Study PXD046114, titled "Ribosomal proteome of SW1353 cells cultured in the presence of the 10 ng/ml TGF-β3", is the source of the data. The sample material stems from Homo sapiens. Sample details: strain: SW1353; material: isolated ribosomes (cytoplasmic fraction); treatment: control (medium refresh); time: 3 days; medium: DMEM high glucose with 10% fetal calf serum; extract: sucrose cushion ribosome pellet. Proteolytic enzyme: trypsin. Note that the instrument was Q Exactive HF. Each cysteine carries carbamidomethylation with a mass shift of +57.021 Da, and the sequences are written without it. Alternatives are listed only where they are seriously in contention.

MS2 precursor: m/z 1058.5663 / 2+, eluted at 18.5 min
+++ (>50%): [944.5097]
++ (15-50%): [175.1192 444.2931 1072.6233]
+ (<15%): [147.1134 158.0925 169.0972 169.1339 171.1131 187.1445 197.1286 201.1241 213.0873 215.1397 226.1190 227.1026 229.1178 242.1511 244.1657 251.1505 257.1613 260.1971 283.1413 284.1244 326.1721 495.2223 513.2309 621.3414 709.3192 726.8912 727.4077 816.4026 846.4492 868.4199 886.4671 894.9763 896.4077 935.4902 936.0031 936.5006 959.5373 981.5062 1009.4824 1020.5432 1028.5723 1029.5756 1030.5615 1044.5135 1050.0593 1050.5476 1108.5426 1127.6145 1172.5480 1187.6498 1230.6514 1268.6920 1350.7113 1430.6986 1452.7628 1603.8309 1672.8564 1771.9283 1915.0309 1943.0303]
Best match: IDVPANRYDLLCLEGLVR (confidence 99%)
Theoretical neutral mass: 2115.1147 Da
Error: +1.6 ppm
Intensity explained: 60%
Bond coverage: 10 of 17
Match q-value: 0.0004
Species: Homo sapiens
Order taken from the database: I1-D2, P4-R7, L13-E14, G15-V17
Assignments: 158.0925 [y1-NH3] | 169.0972 [internal-PA] | 169.1339 [internal-VP-CO] | 171.1131 [internal-GL] | 175.1192 [y1] | 197.1286 [internal-VP] | 201.1241 [a2] | 229.1178 [b2] | 257.1613 [y2-NH3] | 283.1413 [internal-PAN] | 444.2931 [y4] | 846.4492 [y7] | 886.4671 [y15-NH3++] | 894.9763 [y15++] | 936.0031 [y16-NH3++] | 936.5006 [y16-NH3++ isotope] | 944.5097 [y16++] | 959.5373 [y8] | 1044.5135 [b9] | 1050.0593 [prec-NH3++] | 1072.6233 [y9] | 1187.6498 [y10] | 1350.7113 [y11] | 1430.6986 [b12] | 1603.8309 [y13-NH3] | 1672.8564 [b14] | 1771.9283 [y15-NH3]